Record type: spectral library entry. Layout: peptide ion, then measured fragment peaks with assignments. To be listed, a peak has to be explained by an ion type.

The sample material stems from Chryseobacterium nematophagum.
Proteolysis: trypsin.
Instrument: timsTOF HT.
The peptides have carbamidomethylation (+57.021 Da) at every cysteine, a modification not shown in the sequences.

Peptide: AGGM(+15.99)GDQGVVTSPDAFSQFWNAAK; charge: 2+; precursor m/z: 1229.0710
* 403.23=2246 [y4+]
* 487.17=576 [b6-H2O+]
* 505.17=2571 [b6+]
* 589.30=561 [y5+]
* 615.22=1021 [b7-H2O+]
* 616.20=426 [b7-NH3+]
* 633.23=1761 [b7+]
* 672.25=867 [b8-H2O+]
* 673.22=718 [b8-NH3+]
* 690.25=1777 [b8+]
* 726.34=672 [y13-NH3++]
* 736.38=2050 [y6+]
* 771.31=3333 [b9-H2O+]
* 772.30=848 [b9-NH3+]
* 789.32=10000 [b9+]
* 824.39=948 [b10-CH4SO+]
* 860.39=641 [a10+]
* 864.43=449 [y7+]
* 870.38=1716 [b10-H2O+]
* 888.39=8394 [b10+]
* 925.43=453 [b11-CH4SO+]
* 951.47=679 [y8+]
* 971.42=422 [b11-H2O+]
* 989.43=4250 [b11+]
* 1058.46=1842 [b12-H2O+]
* 1059.44=449 [b12-NH3+]
* 1076.46=3469 [b12+]
* 1098.53=1236 [y9+]
* 1169.58=476 [y10+]
* 1381.65=6050 [y12+]
* 1468.69=3181 [y13+]
* 1506.66=814 [b16+]
* 1569.75=1351 [y14+]
* 1668.79=937 [y15+]
* 2239.99=1394 [b22+]
* 2272.04=733 [y21+]
* 2311.02=1847 [b23+]
* 2311.04=1708 [y22-H2O+]
* 2329.05=2778 [y22+]
Assignment confidence: confident